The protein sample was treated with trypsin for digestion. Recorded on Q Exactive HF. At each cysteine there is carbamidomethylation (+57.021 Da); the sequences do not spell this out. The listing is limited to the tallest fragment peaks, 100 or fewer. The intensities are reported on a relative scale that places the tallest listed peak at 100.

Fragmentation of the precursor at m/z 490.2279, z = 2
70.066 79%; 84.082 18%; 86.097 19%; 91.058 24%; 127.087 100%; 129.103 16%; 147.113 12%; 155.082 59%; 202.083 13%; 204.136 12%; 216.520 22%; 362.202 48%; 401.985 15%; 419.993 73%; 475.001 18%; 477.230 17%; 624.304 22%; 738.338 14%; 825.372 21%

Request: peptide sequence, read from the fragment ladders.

Precursor record: m/z 490.2279 | charge 2+ | neutral mass 978.441 Da.

y ions: C-terminus first, starting mass water plus a proton (19.018):
y1 147.113: +128.095 = K
y2 204.136: +57.023 = G
y4 362.202: +158.066 = possibly A + S, or G + T (order not shown)
y5 477.230: +115.028 = D
y6 624.304: +147.074 = F
y7 738.338: +114.034 = N
y8 825.372: +87.034 = S
How far from the last y ion to MH+? 154.08 = possibly G + P (order not shown)

Result: [154.08]SNFD[158.066]GK, incomplete where a mass is shown.

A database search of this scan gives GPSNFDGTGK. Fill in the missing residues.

Gap 154.08 -> GP (154.074)
Gap 158.066 -> GT (158.069)
Whole peptide: calculated 978.441 Da, measured 978.441.

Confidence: 0.99
Peak labels: 70.07 [immonium P], 84.08 [immonium K-NH3], 127.09 [a2], 129.10 [y1-H2O], 147.11 [y1], 155.08 [b2], 202.08 [SN internal], 204.14 [y2], 362.20 [y4], 477.23 [y5], 624.30 [y6], 738.34 [y7], 825.37 [y8]